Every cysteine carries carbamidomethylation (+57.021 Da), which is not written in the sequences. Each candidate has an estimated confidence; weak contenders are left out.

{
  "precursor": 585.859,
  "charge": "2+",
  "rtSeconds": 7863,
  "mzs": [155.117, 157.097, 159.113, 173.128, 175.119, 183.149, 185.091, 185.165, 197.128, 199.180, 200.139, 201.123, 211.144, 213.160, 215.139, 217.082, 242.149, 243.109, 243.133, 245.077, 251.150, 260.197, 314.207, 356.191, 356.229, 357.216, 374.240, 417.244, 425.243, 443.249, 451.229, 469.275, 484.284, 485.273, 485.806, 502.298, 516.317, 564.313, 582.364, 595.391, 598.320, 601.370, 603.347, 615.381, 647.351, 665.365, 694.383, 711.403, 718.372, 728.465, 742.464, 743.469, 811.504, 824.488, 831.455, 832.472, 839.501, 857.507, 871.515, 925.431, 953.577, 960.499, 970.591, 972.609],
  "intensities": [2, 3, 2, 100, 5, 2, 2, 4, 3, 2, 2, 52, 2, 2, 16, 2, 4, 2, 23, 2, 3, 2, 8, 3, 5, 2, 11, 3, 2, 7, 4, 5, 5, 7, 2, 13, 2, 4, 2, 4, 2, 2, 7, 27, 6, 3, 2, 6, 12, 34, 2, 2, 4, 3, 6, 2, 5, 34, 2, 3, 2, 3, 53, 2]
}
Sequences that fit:
1) TVLEILQNIK	99%
Modified residues: none
Molecular formula: C53H95N13O16
Explained intensity: 77%
Bonds covered: 7 of 9
Protein match: Fumarate reductase iron-sulfur subunit (frdB2, O66892)
Protein positions: 26-35
Measured neutral mass: 1169.703 Da
Order taken from the database: T1-V2, I9-K10
Marked peaks:
* 173.128 = a2+
* 185.165 = internal VL-CO
* 201.123 = b2+
* 213.160 = internal VL
* 215.139 = internal LE-CO
* 242.149 = internal LQ
* 243.109 = internal QN
* 243.133 = internal LE
* 260.197 = y2+
* 314.207 = b3+
* 356.191 = internal LQN
* 356.229 = y3-H2O+
* 357.216 = y3-NH3+
* 374.240 = y3+
* 425.243 = b4-H2O+
* 443.249 = b4+
* 469.275 = internal ILQN
* 484.284 = y4-H2O+
* 485.273 = y4-NH3+
* 502.298 = y4+
* 615.381 = y5+
* 728.465 = y6+
* 839.501 = y7-H2O+
* 857.507 = y7+
* 970.591 = y8+
Apparently also in the isolation window: HIEAITMEIDSVIER, charge 3, m/z 585.97; its peaks: y1+ 175.119, b2+ 251.150, y3+ 417.244, b4+ 451.229, b5+ 564.313, y5+ 603.347, b6+ 665.365, y6+ 718.372, y7+ 831.455, y8+ 960.499

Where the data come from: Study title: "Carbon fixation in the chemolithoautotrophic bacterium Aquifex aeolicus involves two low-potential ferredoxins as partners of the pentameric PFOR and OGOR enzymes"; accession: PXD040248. The sample was taken from Aquifex aeolicus. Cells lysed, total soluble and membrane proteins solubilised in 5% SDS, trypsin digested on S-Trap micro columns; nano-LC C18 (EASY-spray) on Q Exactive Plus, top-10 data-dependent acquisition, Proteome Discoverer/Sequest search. The peptides come from proteins digested with trypsin. Fragmented by HCD.